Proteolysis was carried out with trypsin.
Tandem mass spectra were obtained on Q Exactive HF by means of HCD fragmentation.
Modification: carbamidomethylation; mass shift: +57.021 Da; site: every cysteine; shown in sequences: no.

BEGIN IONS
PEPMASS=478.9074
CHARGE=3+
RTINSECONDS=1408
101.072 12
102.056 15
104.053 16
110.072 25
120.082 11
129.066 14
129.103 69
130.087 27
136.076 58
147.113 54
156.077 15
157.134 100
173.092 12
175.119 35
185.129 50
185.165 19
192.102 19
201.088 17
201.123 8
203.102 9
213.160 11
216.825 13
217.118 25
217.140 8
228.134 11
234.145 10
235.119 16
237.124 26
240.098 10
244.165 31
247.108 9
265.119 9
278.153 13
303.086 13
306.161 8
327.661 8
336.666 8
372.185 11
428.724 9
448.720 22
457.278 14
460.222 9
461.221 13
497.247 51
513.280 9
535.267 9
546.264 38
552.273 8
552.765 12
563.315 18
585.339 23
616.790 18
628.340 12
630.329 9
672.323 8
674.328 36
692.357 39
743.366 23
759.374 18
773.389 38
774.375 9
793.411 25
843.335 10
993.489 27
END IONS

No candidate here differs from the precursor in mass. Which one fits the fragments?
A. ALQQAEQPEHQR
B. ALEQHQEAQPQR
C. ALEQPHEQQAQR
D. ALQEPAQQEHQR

C, sequence ALEQPHEQQAQR.

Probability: 99%
Annotation:
101.07: imm Q
102.06: imm E
110.07: imm H
157.13: a_2
175.12: y_1
185.13: b_2
448.72: y_7(2+)
497.25: y_8(2+)
552.27: y_9-H2O(2+)
552.77: y_9-NH3(2+)
616.79: y_10-H2O(2+)
630.33: y_5
759.37: y_6
993.49: y_8